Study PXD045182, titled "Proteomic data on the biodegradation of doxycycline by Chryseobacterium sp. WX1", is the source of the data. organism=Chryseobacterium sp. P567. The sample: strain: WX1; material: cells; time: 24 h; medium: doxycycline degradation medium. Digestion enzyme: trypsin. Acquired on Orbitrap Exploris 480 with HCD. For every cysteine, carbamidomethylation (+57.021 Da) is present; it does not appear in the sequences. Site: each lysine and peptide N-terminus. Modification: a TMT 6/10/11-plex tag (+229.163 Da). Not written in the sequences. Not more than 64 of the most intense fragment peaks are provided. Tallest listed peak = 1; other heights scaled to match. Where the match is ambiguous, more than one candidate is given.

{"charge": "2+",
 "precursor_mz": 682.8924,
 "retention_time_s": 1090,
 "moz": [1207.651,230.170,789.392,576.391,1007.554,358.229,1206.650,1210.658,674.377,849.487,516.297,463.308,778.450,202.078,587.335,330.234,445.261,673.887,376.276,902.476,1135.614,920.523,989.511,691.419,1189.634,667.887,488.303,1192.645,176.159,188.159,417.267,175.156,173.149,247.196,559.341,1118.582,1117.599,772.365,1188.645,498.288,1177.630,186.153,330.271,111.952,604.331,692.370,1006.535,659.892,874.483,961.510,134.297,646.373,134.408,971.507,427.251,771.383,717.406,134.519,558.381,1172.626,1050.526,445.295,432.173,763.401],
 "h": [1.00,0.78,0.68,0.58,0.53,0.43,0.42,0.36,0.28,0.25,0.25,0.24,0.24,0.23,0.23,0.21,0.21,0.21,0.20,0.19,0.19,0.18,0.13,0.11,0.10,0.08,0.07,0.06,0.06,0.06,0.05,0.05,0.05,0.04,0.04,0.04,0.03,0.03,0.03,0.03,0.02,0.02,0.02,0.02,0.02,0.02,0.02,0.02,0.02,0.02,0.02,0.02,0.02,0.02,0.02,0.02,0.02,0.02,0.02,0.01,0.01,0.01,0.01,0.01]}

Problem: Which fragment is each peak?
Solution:
- 230.17: tag ion
- 789.39: b6
- 576.39: y3
- 1007.55: y8
- 358.23: b1
- 849.49: y6
- 516.30: b3
- 463.31: y2
- 778.45: y5
- 587.34: b4
- 330.23: a1
- 445.26: b2
- 673.89: p-H2O++
- 376.28: y1
- 902.48: b7
- 920.52: y7
- 989.51: b8
- 691.42: y4
- 488.30: a3
- 417.27: a2
- 559.34: a4
- 772.37: b6-NH3
- 498.29: b3-H2O
- 874.48: a7
- 961.51: a8
- 971.51: b8-H2O
- 427.25: b2-H2O
- 771.38: b6-H2O
- 558.38: y3-H2O
- 445.30: y2-H2O

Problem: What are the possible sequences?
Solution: QSAASDLSK (confident)

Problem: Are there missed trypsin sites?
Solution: Zero missed sites.

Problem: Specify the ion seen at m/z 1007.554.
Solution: For m/z 1007.554, the assignment is y8: the last 8 residues (SAASDLSK), charge 1+.

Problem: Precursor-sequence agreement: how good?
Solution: Calculation gives m/z 682.8929, hence an error of -0.8 ppm.